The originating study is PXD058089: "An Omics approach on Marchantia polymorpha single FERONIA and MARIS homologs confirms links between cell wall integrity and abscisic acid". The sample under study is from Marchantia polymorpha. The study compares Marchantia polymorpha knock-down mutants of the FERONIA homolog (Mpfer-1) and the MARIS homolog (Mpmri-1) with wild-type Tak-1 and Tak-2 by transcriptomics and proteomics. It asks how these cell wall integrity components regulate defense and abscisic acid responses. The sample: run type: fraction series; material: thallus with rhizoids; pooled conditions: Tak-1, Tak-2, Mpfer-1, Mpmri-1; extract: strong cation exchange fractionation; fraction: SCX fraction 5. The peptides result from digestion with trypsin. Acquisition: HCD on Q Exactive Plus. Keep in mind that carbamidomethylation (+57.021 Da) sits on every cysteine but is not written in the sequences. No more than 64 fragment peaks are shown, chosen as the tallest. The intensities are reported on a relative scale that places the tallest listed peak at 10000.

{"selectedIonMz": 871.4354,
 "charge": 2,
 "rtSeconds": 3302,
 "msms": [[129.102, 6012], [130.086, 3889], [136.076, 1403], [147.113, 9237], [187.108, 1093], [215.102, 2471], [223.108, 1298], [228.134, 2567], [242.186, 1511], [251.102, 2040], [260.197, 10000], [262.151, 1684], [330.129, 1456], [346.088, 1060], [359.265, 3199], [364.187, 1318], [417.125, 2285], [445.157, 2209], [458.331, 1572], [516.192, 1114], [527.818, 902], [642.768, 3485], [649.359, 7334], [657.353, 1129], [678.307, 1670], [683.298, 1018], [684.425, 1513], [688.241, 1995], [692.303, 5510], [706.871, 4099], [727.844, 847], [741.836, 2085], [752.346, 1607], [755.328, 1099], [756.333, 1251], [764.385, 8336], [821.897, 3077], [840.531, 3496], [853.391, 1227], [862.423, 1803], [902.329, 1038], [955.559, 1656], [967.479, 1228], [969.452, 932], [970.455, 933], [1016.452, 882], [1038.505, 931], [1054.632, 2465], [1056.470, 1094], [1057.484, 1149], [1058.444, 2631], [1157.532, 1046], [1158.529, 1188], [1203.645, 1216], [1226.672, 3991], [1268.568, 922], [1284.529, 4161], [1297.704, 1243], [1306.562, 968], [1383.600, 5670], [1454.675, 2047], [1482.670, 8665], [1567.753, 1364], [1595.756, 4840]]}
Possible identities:
1. VDDDAGDVDRPEVVLK - 99%
Modified residues: none
Formula: C73H120N20O29
Mass error: +1.9 ppm
Bonds covered: 13 of 15
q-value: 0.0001
Protein match: RNA helicase (AXG93_1923s1700, A0A176VDJ7)
Precursor neutral mass: 1740.856 Da
Order not shown by the fragments: G6-D7, P11-E12
Ion assignments:
  260.197 y2
  147.113 y1
  1482.670 b14
  764.385 y14²⁺
  649.359 y12²⁺
  129.102 y1-H2O
  1383.600 b13
  692.303 b13²⁺
  1595.756 b15
  1284.529 b12
  706.871 y13²⁺
  1226.672 y11
  130.086 y1-NH3
  840.531 y7
  642.768 b12²⁺
  359.265 y3
  821.897 y15²⁺
  1058.444 b10
  215.102 b2
  1054.632 y9
  417.125 int. DDDA
  445.157 b4
  741.836 b14²⁺
  1454.675 a14
  688.241 b7
  862.423 p-H2O²⁺
  955.559 y8
  458.331 y4
  684.425 y6
  242.186 y2-H2O
  330.129 b3
  1567.753 a15
  1297.704 y12
  516.192 b5
  187.108 a2
  346.088 int. DDD
  902.329 b9
  683.298 b13-H2O²⁺
  527.818 y9²⁺